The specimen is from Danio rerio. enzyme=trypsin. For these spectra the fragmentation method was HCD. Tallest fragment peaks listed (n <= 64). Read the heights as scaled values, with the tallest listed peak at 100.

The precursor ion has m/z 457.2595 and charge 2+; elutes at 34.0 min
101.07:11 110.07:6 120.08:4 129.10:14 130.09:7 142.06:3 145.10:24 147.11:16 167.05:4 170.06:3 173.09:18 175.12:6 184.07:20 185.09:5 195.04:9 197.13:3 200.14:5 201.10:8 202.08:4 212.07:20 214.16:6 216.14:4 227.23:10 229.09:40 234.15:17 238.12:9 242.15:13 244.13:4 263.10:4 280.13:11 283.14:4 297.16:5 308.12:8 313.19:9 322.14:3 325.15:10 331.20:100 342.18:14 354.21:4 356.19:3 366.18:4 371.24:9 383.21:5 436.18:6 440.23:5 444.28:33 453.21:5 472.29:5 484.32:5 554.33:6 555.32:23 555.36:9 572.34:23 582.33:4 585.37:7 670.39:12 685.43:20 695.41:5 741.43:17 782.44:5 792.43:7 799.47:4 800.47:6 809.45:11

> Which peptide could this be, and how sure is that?
NNIQLPSK
Posterior probability: 0.99
Other candidates: none close

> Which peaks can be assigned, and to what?
immonium Q = 101.07, y1-H2O = 129.10, y1-NH3 = 130.09, y1 = 147.11, internal-PS = 185.09, a2 = 201.10, b2-NH3 = 212.07, internal-IQ-CO = 214.16, y2-H2O = 216.14, b2 = 229.09, y2 = 234.15, internal-IQ = 242.15, y3-H2O = 313.19, b3-NH3 = 325.15, y3 = 331.20, b3 = 342.18, internal-NIQ = 356.19, y4 = 444.28, b4-NH3 = 453.21, y5-H2O = 554.33, y5-NH3 = 555.32, y5 = 572.34, y6 = 685.43, y7-NH3 = 782.44, y7 = 799.47

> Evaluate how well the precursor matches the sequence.
Theoretical m/z = 457.2587, thus error = +1.7 ppm.

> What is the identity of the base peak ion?
The peak at m/z 331.20 is assigned to y3, which represents the last 3 residues (PSK), charge 1+.

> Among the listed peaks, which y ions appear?
y1, y2, y3, y4, y5, y6 and y7.